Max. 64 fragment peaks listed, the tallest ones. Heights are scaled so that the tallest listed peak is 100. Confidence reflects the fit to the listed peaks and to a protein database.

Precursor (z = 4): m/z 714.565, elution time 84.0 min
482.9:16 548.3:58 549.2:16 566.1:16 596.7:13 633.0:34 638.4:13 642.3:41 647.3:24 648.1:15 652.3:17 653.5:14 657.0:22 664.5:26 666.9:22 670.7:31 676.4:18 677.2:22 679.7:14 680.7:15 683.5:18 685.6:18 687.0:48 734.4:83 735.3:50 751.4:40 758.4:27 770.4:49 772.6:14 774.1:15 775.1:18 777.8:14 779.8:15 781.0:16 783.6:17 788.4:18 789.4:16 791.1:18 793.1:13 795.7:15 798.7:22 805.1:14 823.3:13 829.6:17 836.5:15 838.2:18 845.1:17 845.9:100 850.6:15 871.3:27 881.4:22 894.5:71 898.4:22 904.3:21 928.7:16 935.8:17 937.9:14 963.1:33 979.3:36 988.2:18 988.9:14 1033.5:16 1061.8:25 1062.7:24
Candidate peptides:
* DEYKRM(+15.99)YEESINDPSTFWGNMAR: very high, 99%
Modifications: oxidation on M6
Formula: C123H179N33O42S2
Calculated mass: 2854.2327 Da
Intensity explained: 22%
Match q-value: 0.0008
Protein: Probable acetyl-coenzyme A synthetase (SPCC191.02c, P78773)
Measured neutral mass: 2854.231 Da
Residues whose order the peaks leave open: D1-E9, S10-T16, G19-R23
Fragment assignments: y5 = 548.3, y5 M+1 = 549.2, y6 = 734.4, y6 M+1 = 735.3, b18^3 = 770.4, y14^2 = 798.7, y7 = 881.4, b16^2 = 988.2, b17^2 = 1061.8

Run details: Origin (species): Schizosaccharomyces pombe OY26. Experimental condition: strain: oy26; material: whole cell lysate; extract: in-gel digest with AspN. The protease here was Asp-N. These are CID spectra acquired on LTQ Orbitrap Elite. Low-resolution MS/MS; allow 0.5 m/z on fragment masses.